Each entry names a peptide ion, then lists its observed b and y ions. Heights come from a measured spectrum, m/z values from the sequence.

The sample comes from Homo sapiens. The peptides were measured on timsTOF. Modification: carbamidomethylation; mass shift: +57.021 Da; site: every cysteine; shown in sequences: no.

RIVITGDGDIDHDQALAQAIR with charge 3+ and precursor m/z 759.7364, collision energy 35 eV
359.240;48 = y3
482.345;90 = b4
561.804;52 = y10(2+)
671.420;87 = y6
704.347;51 = b13(2+)
755.441;49 = b7
803.895;100 = b15(2+)
870.516;82 = y8
927.489;27 = b9
985.543;72 = y9

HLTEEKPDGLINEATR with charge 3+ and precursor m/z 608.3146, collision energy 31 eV
276.167;65 = y2
347.204;40 = y3
475.733;58 = b8(2+)
476.246;21 = y4
481.241;47 = b4
543.283;100 = y10(2+)
560.785;97 = b10(2+)
590.289;54 = y5
607.330;99 = y11(2+)
610.283;20 = b5
617.327;61 = b11(2+)
671.852;65 = y12(2+)
703.373;32 = y6
738.378;59 = b6
786.897;42 = y14(2+)
816.457;13 = y7
835.431;35 = b7
843.439;88 = y15(2+)
873.479;12 = y8
950.458;32 = b8
988.506;34 = y9
1085.559;28 = y10
1120.563;24 = b10

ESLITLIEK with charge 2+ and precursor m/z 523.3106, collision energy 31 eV
330.166;24 = b3
389.239;24 = y3
502.324;22 = y4
603.371;100 = y5
716.455;52 = y6
829.539;11 = y7
916.571;12 = y8

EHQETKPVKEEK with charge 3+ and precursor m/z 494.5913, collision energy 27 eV
267.109;44 = b2
276.155;31 = y2
405.198;12 = y3
524.210;35 = b4
533.293;43 = y4
625.258;15 = b5
632.361;11 = y5
668.331;61 = b11(2+)
729.414;30 = y6
850.405;100 = b7
857.509;15 = y7
958.557;21 = y8

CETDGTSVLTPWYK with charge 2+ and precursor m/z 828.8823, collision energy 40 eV
290.081;90 = b2
310.176;41 = y2
391.128;26 = b3
496.255;49 = y3
506.155;31 = b4
563.177;29 = b5
593.308;100 = y4
664.224;28 = b6
694.356;46 = y5
751.256;29 = b7
807.440;27 = y6
906.508;86 = y7
963.409;24 = b9
993.540;13 = y8
1064.456;18 = b10
1094.588;12 = y9
1151.609;34 = y10
1161.509;32 = b11
1266.636;28 = y11
1347.589;12 = b12
1367.684;36 = y12

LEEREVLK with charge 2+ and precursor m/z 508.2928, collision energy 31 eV
243.134;40 = b2
359.265;22 = y3
488.308;68 = y4
528.278;33 = b4
644.409;67 = y5
657.320;70 = b5
756.389;100 = b6
773.452;53 = y6
869.473;89 = b7
902.494;69 = y7

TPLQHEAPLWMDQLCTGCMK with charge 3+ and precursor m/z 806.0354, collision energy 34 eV
437.725;43 = b8(2+)
440.250;26 = b4
495.205;21 = y4
556.730;41 = y9(2+)
587.306;6 = b10(2+)
596.253;26 = y5
652.826;52 = b11(2+)
706.352;16 = b6
710.340;32 = b12(2+)
715.290;64 = y11(2+)
756.284;48 = y6
777.389;100 = b7
830.911;25 = b14(2+)
869.368;34 = y7
987.526;6 = b9
997.426;16 = y8
1112.453;22 = y9
1173.605;24 = b10
1243.494;47 = y10
1304.646;23 = b11
1429.573;19 = y11

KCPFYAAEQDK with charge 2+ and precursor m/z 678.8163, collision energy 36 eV
289.133;60 = b2
390.198;69 = y3
533.254;8 = b4
590.278;48 = y5
661.315;16 = y6
767.354;38 = b6
824.378;15 = y7
967.434;14 = b8
971.447;16 = y8
1068.500;100 = y9
1210.520;17 = b10
1228.530;18 = y10

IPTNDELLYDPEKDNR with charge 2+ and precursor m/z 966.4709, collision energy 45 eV
532.284;95 = y4
541.262;89 = b5
758.379;53 = y6
783.388;85 = b7
873.406;91 = y7
896.472;58 = b8
1036.469;83 = y8
1059.536;100 = b9
1174.563;62 = b10
1262.638;41 = y10

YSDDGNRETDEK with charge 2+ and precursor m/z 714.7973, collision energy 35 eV
276.155;82 = y2
391.182;99 = y3
481.157;51 = b4
492.230;71 = y4
777.374;67 = y6
948.438;61 = y8
1063.465;29 = y9
1153.439;64 = b10
1282.482;100 = b11

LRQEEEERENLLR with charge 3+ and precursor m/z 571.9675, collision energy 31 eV
398.251;45 = b3
400.741;81 = y6(2+)
401.287;71 = y3
465.262;100 = y7(2+)
515.330;32 = y4
527.294;38 = b4
529.783;78 = y8(2+)
535.765;27 = b8(2+)
594.304;86 = y9(2+)
644.373;58 = y5
656.336;80 = b5
722.855;75 = y11(2+)
770.392;68 = b12(2+)
785.379;83 = b6
914.421;47 = b7

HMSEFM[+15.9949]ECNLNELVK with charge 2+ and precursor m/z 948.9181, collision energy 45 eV
356.139;80 = b3
359.265;54 = y3
488.308;93 = y4
602.351;58 = y5
632.250;57 = b5
779.285;52 = b6
908.328;25 = b7
989.508;92 = y8
1118.551;33 = y9
1182.401;29 = b9
1412.655;100 = y11
1538.571;40 = b12